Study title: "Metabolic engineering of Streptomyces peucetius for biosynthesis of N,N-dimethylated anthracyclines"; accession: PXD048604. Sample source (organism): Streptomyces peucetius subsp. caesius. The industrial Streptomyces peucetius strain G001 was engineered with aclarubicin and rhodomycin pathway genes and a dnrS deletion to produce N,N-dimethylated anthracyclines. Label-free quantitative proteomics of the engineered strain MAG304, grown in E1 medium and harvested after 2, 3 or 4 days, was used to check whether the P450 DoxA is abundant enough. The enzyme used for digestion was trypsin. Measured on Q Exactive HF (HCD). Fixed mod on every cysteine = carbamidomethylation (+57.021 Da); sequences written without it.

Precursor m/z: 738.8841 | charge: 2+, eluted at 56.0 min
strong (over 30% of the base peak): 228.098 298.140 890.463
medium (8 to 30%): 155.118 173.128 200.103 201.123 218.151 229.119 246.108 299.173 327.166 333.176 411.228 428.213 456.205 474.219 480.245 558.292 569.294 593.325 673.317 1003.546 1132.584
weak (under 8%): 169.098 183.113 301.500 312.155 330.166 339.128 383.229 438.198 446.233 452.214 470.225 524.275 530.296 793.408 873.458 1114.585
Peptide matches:
#1 SGTVELPAEIFDAK, probability 99%
Modifications: none; Monoisotopic mass: 1475.7508 Da; Precursor mass error: +1.9 ppm; Matched intensity: 75%; Bond coverage: 9 of 13; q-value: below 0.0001; Protein: Large ribosomal subunit protein uL4 (rplD, A0ABY6IA68)
Explained peaks: 169.098 = internal-PA | 201.123 = y2-NH3 | 218.151 = y2 | 228.098 = b3-H2O | 229.119 = internal-VE | 246.108 = b3 | 298.140 = internal-PAE | 312.155 = internal-TVE-H2O | 327.166 = b4-H2O | 330.166 = internal-TVE | 333.176 = y3 | 456.205 = b5-H2O | 474.219 = b5 | 480.245 = y4 | 558.292 = internal-PAEIF | 569.294 = b6-H2O | 593.325 = y5 | 673.317 = internal-PAEIFD | 793.408 = y7 | 890.463 = y8 | 1003.546 = y9 | 1114.585 = y10-H2O | 1132.584 = y10